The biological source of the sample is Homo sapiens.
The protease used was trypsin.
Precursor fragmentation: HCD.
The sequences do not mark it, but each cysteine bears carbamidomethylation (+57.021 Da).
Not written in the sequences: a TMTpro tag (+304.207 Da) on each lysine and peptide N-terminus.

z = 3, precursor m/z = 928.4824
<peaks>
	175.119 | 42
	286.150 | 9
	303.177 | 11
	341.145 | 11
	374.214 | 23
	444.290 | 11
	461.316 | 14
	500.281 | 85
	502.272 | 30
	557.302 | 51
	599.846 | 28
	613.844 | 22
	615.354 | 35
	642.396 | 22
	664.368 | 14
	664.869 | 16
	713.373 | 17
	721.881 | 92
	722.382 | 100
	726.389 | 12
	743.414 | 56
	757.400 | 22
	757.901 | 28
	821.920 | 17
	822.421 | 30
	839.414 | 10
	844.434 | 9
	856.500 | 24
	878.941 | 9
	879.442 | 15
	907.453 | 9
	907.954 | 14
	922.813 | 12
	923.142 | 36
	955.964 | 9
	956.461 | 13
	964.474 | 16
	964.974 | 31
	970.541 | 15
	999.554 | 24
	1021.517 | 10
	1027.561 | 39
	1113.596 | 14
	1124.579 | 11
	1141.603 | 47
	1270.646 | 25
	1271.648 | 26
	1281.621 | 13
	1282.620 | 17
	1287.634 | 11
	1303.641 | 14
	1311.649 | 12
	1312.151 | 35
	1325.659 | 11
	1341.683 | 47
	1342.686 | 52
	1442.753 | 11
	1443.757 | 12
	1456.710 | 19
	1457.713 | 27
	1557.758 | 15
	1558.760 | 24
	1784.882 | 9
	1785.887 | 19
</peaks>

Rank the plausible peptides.
1. RPTPQDNLTDAENGNIQLQAQR [99%]

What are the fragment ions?
722.382 is b10++ iso1, 721.881 is b10++, 500.281 is b6++, 743.414 is y6, 1342.686 is y12 iso1, 557.302 is b7++, 1141.603 is y10, 1341.683 is y12, 175.119 is y1, 1027.561 is y9, 923.142 is prec-NH3+++ iso1, 615.354 is y5, 964.974 is b15++ iso1, 822.421 is b12++ iso1, 502.272 is y4, 757.901 is b11++ iso1, 1457.713 is y13 iso1, 1271.648 is y11 iso1, 1270.646 is y11, 856.500 is y7, 1558.760 is y14 iso1, 999.554 is b6, 374.214 is y3, 613.844 is b8++, 757.400 is b11++, 1456.710 is y13, 1785.887 is y16 iso1, 821.920 is b12++, 713.373 is b10-NH3++, 964.474 is b15++, 664.869 is b9++ iso1, 970.541 is y8, 879.442 is b13++ iso1, 1557.758 is y14, 664.368 is b9++, 461.316 is b1, 1113.596 is b7, 907.954 is b14++ iso1, 956.461 is b15-NH3++ iso1, 1443.757 is b10 iso1, 922.813 is prec-NH3+++, 726.389 is y6-NH3, 1124.579 is y10-NH3, 1442.753 is b10, 303.177 is y2, 341.145 is int(PQD), 1784.882 is y16, 286.150 is y2-NH3, 907.453 is b14++, 955.964 is b15-NH3++, 878.941 is b13++

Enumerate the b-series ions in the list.
b1, b6, b7, b8, b9, b10, b11, b12, b13, b14 and b15.

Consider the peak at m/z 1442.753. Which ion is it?
What appears at m/z 1442.753 is b10, namely the first 10 residues (RPTPQDNLTD), charge 1+.

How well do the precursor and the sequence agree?
theoretical_mz=928.4834; error=-1.0 ppm.